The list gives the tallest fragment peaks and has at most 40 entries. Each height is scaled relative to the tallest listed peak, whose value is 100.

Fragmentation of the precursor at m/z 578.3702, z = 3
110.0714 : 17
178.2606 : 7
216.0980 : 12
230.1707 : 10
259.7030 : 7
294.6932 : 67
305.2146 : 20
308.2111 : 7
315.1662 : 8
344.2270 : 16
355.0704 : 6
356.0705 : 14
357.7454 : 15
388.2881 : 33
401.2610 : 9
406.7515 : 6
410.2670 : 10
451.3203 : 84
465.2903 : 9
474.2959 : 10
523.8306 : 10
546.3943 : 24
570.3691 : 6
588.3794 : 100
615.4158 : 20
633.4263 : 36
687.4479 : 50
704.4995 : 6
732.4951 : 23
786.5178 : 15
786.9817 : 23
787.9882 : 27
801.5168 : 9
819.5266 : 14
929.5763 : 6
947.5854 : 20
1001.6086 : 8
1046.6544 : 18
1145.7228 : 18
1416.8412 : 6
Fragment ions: 451.3203: y1 +K[+304.2071], 588.3794: y2 +H, 294.6932: y2^2+, 687.4479: y3 +V, 344.2270: y3^2+, 786.5178: y4 +V, 1001.6086: y6 +SQ, 546.3943: b2 +K[+304.2071]L, 633.4263: b3 +S, 732.4951: b4 +V, 819.5266: b5 +S, 410.2670: b5^2+, 947.5854: b6 +Q, 474.2959: b6^2+, 1046.6544: b7 +V, 523.8306: b7^2+, 1145.7228: b8 +V, 570.3691: y2-H2O, 615.4158: b3-H2O, 308.2111: b3-H2O^2+, 357.7454: b4-H2O^2+, 801.5168: b5-H2O, 401.2610: b5-H2O^2+, 929.5763: b6-H2O, 465.2903: b6-H2O^2+, 704.4995: a4, 216.0980: internal SQ, 315.1662: internal VSQ, 110.0714: imm H, 305.2146: whole tag
Suggested sequence: K[+304.2071]LSVSQVVHK[+304.2071] 80% or [+304.2071]-KLSVSQVVHK[+304.2071] 20%
Positional isomers that this scan does not fully resolve.

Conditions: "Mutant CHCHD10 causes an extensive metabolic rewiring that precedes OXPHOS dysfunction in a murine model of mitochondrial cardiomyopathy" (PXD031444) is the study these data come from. Species of origin: Mus musculus. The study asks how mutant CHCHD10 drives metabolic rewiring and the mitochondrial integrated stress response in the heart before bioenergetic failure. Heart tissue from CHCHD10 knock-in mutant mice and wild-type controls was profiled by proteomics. For digestion, trypsin was used. Fragmentation was carried out by HCD, with Orbitrap Fusion Lumos as the instrument.